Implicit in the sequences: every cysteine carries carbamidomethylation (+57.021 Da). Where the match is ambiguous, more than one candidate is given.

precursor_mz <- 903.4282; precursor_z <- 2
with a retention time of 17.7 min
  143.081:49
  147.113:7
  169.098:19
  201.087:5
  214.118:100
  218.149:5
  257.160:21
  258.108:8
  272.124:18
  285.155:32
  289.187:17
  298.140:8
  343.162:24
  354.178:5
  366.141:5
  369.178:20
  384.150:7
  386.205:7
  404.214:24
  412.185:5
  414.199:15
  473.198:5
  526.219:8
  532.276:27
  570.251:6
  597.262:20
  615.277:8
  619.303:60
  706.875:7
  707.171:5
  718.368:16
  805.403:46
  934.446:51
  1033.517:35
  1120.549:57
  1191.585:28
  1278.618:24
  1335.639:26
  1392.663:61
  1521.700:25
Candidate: AAAAEGGSASVESVSGADAAK
Estimated probability: 99%
Next best: none found
Elemental formula: C72H120N22O32; Explained intensity: 89%; Bond coverage: 18 of 20; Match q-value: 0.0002; Source protein: Electron transfer flavoprotein subunit alpha (CCNA_00763, A0A0H3C7R1); Location: 153-173; Order taken from the database: G16-A17
Ion assignments: [(143.08, "b2"), (147.11, "y1"), (201.09, "int AE"), (214.12, "b3"), (218.15, "y2"), (257.16, "a4"), (258.11, "int AEG"), (272.12, "int AAE"), (285.16, "b4"), (289.19, "y3"), (343.16, "int AAAE"), (386.21, "y4-18"), (404.21, "y4"), (414.20, "b5"), (532.28, "y6"), (597.26, "b8-18"), (615.28, "b8"), (619.30, "y7"), (718.37, "y8"), (805.40, "y9"), (934.45, "y10"), (1033.52, "y11"), (1120.55, "y12"), (1191.59, "y13"), (1278.62, "y14"), (1335.64, "y15"), (1392.66, "y16"), (1521.70, "y17")]

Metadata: The sample was taken from Caulobacter vibrioides. Proteolysis was carried out with trypsin. Measured on Q Exactive Plus (HCD).